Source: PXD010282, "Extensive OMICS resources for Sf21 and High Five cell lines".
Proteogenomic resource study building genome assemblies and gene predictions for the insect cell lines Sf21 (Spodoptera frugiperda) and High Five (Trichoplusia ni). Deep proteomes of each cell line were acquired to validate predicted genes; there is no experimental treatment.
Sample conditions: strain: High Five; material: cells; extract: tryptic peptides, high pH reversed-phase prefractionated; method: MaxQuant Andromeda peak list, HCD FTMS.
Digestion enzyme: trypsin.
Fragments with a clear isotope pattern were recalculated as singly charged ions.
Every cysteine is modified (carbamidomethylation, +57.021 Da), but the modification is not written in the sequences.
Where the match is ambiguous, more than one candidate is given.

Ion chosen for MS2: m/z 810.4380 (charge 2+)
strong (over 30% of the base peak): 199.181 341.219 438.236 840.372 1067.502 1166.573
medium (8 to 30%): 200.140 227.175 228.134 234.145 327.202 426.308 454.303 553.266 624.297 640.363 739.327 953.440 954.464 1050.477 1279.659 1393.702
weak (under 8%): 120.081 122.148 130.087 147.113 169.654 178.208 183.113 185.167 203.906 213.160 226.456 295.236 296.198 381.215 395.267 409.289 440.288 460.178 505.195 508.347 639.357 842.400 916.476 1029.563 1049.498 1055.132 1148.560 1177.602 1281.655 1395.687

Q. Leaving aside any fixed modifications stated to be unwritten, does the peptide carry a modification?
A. No modifications to list.

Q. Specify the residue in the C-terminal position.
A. That is lysine (K).

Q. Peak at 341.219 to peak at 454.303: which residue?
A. Observed 113.084, residue mass 113.084, matched to leucine or isoleucine (L/I).

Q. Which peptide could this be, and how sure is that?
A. LLNLVNLTDADGFSK
Est. probability: 0.99

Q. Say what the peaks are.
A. 1067.50 y10, 341.22 b3, 1166.57 y11, 840.37 y8, 438.24 y4, 199.18 a2, 227.18 b2, 228.13 internal-LN, 200.14 internal-LN-CO, 624.30 y6, 739.33 y7, 454.30 b4, 1393.70 y13, 327.20 internal-NLV, 1050.48 y10-NH3, 1279.66 y12, 426.31 a4, 553.27 y5, 234.15 y2, 185.17 internal-LV-CO, 1148.56 y11-H2O, 213.16 internal-LV, 147.11 y1, 440.29 internal-LNLV, 1049.50 y10-H2O, 120.08 Imm-F, 381.22 y3, 130.09 y1-NH3

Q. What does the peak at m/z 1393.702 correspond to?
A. m/z 1393.702, ion y13, the last 13 residues (NLVNLTDADGFSK), charge 1+.

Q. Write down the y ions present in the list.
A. y1, y2, y3, y4, y5, y6, y7, y8, y10, y11, y12 and y13.

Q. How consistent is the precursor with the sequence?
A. The expected m/z is 810.4356, making the error +3.0 ppm.

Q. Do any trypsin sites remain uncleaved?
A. Missed sites: 0.